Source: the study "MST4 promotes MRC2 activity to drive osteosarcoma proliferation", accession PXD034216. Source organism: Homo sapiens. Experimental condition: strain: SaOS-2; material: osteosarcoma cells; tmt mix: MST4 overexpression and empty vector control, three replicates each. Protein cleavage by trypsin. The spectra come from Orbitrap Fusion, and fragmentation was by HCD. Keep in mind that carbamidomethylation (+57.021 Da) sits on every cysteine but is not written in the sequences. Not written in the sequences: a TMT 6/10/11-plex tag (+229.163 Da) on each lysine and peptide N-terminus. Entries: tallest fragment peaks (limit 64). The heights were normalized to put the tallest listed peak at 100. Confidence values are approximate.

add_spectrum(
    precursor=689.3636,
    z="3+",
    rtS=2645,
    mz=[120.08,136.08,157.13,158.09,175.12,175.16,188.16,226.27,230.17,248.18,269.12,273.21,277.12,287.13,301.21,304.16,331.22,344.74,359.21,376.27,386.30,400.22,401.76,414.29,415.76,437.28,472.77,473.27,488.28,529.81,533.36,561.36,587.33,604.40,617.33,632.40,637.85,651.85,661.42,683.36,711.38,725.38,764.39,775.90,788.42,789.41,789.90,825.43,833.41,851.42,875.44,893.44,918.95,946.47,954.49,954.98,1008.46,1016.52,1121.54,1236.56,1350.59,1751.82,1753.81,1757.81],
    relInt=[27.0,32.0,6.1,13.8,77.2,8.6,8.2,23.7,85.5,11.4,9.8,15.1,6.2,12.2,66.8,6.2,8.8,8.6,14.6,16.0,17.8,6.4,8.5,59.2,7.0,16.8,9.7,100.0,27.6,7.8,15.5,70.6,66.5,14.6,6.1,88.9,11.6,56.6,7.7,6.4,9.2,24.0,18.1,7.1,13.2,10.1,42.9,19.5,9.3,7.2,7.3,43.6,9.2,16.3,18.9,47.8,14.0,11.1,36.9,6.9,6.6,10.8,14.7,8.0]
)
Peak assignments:
mz,ion
175.12,y1
304.16,y2
488.28,y4
617.33,y5
764.39,y6
893.44,y7
1008.46,y8
1121.54,y9
1236.56,y10
1350.59,y11
359.21,b1
415.76,b3^2+
473.27,b4^2+
529.81,b5^2+
587.33,b6^2+
651.85,b7^2+
725.38,b8^2+
789.90,b9^2+
825.43,b10^2+
946.47,b12^2+
158.09,y1-NH3
287.13,y2-NH3
400.22,y3-NH3
331.22,a1
683.36,parent-H2O^3+
277.12,internal-EF
120.08,imm F
230.17,cleaved tag
Putative IDs:
- EKNDLDEFEALER 99%
Mods: only the fixed ones
Molecular formula: C84[13C]8H146N20[15N]2O31
Calculated mass: 2065.0733 Da
Intensity explained: 52%
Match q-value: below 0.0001
Source protein: Centromere-associated protein E (CENPE, Q02224)
Position in protein: 530-542
Organism: Homo sapiens
Precursor neutral mass: 2065.069 Da